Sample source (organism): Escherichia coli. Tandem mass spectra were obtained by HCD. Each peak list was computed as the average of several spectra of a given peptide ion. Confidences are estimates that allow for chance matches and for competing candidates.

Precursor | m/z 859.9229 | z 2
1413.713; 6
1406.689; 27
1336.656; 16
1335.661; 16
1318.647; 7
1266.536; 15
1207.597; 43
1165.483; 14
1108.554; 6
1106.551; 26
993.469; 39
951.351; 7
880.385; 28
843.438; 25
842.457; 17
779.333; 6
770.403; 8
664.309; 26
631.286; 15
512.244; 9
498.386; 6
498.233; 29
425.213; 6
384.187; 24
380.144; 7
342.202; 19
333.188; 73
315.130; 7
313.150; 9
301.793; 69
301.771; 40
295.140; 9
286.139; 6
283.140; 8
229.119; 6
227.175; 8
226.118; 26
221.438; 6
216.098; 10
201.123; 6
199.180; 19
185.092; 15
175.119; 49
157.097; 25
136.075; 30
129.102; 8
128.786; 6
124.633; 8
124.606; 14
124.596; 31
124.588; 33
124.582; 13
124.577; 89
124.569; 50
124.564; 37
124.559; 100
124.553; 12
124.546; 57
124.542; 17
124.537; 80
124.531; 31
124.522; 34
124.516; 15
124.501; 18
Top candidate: SPQAQTIITDYYYR - near certain, 99%
Modified residues: none
Intensity explained: 27%
Backbone bonds with an ion: 10 of 13
Protein's organism: Escherichia coli
Residues whose order the peaks leave open: S1-P2
Peaks accounted for: 175.119 [y1]; 664.309 [y4]; 779.333 [y5]; 880.385 [y6]; 993.469 [y7]; 1106.551 [y8]; 1207.597 [y9]; 1335.661 [y10]; 1406.689 [y11]; 185.092 [b2]; 313.150 [b3]; 384.187 [b4]; 512.244 [b5]; 295.140 [b3-H2O]; 157.097 [a2]; 380.144 [int(TDY)]; 425.213 [int(PQAQ)]; 136.075 [immonium Y]; 1336.656 [y10 M+1]